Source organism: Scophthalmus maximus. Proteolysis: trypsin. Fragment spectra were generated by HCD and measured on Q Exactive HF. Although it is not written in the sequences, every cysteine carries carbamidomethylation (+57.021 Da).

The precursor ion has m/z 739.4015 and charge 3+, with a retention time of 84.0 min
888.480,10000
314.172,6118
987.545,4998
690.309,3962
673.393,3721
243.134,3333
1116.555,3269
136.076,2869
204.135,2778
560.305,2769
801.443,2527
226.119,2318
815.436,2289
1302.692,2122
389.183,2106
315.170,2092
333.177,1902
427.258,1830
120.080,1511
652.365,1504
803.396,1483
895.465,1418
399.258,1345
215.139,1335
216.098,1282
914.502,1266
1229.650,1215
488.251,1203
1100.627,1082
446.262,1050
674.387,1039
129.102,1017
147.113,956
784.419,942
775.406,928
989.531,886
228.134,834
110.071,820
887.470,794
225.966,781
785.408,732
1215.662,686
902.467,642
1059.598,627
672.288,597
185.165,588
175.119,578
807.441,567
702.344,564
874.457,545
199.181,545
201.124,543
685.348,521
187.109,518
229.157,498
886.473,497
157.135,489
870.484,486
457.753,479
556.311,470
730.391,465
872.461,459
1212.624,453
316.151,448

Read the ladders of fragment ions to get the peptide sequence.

With m/z 739.4015 and charge 3+, the precursor has a neutral mass of 2215.183 Da.

With water plus a proton (19.018) as the starting point, the y ladder from the C-terminus reads:
y1 147.113: +128.095 = K
y2 204.135: +57.022 = G
y3 333.177: +129.042 = E
y4 446.262: +113.085 = L/I
y5 560.305: +114.043 = N
y6 673.393: +113.088 = L/I
y7 801.443: +128.050 = Q
y8 888.480: +87.037 = S
y9 987.545: +99.065 = V
y10 1100.627: +113.082 = L/I
y11 1215.662: +115.035 = D
y12 1302.692: +87.030 = S
Last y ion to MH+: 913.50 = residues left unassigned

b-ion series, N-terminus onward, starting at 1.007 (a proton):
b2 243.134: +242.127 = perhaps E + L/I, or K + N (order unknown)
b3 314.172: +71.038 = A
b4 427.258: +113.086 = L/I
b6 652.365: +225.107 = perhaps P + Q (order unknown)
b7 815.436: +163.071 = Y
b8 914.502: +99.066 = V
b10 1116.555: +202.053 = perhaps D + S (order unknown)
b11 1229.650: +113.095 = L/I

From these steps alone: [242.127 Da]AL[225.107 Da]YVSDLVSQLNLEGK. Mass does not tell L from I, so L stands for either.

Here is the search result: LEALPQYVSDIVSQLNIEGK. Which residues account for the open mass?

242.127 = LE (calculated 242.127)
225.107 = PQ (calculated 225.111)
The whole peptide comes to 2215.174 Da, against 2215.183 measured.

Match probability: 0.99
Fragment matches:
mz,ion
147.113,y_1 +K
204.135,y_2 +G
333.177,y_3 +E
446.262,y_4 +I
560.305,y_5 +N
673.393,y_6 +L
801.443,y_7 +Q
888.480,y_8 +S
987.545,y_9 +V
1100.627,y_10 +I
1215.662,y_11 +D
1302.692,y_12 +S
895.465,y_16^2+
243.134,b_2 +LE
314.172,b_3 +A
427.258,b_4 +L
652.365,b_6 +PQ
815.436,b_7 +Y
914.502,b_8 +V
1116.555,b_10 +SD
1229.650,b_11 +I
129.102,y_1-H2O
187.109,y_2-NH3
315.170,y_3-H2O
316.151,y_3-NH3
784.419,y_7-NH3
886.473,y_16-H2O^2+
1212.624,b_11-NH3
215.139,a_2
399.258,a_4
216.098,SQ internal
226.119,PQ internal
228.134,LN internal
389.183,PQY internal
488.251,PQYV internal
690.309,PQYVSD internal
136.076,imm. Y